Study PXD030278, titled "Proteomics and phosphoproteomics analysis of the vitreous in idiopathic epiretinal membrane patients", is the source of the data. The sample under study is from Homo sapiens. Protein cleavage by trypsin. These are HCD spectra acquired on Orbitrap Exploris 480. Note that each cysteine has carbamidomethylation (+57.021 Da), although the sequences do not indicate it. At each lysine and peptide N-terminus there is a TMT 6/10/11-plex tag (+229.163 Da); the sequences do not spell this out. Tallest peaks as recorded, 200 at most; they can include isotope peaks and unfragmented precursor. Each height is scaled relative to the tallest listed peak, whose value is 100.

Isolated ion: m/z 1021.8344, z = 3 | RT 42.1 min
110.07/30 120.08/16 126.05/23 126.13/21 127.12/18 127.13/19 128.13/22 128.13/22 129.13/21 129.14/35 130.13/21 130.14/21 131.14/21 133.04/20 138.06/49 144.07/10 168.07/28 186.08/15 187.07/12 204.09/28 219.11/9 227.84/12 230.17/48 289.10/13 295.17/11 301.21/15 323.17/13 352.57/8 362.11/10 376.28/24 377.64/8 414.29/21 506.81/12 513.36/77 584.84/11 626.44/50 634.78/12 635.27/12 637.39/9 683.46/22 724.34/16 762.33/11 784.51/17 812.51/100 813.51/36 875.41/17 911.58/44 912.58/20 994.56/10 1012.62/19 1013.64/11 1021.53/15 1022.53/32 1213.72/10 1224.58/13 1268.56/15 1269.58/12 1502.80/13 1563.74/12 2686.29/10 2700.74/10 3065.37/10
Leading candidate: ALVIGEVTSGGCQPPQTYHVDDTNLY (good, 90%)
Chemical formula: C131[13C]4H208N33[15N]O45S; Protein: Retinol-binding protein 3 (RBP3, P10745); Location: 1164-1189; Protein's organism: Homo sapiens; Peptide ends: one end was not made by the enzyme; Order taken from the database: S9-N24, L25-Y26
Annotated peaks:
| m/z | ion |
|---|---|
| 812.51 | b6 |
| 513.36 | b3 |
| 626.44 | b4 |
| 230.17 | cleaved tag |
| 911.58 | b7 |
| 813.51 | b6 isotope |
| 129.14 | tag reporter |
| 110.07 | Imm-H |
| 128.13 | tag reporter |
| 683.46 | b5 |
| 128.13 | tag reporter |
| 131.14 | tag reporter |
| 130.13 | tag reporter |
| 126.13 | tag reporter |
| 130.14 | tag reporter |
| 129.13 | tag reporter |
| 414.29 | b2 |
| 133.04 | Imm-C(cam) |
| 1012.62 | b8 |
| 127.13 | tag reporter |
| 127.12 | tag reporter |
| 784.51 | a6 |
| 724.34 | y12-H2O^2 |
| 301.21 | b1 |
| 289.10 | internal CQ |
| 323.17 | internal QPP |
| 187.07 | internal GE |
| 295.17 | y2 |
| 362.11 | internal SGGC |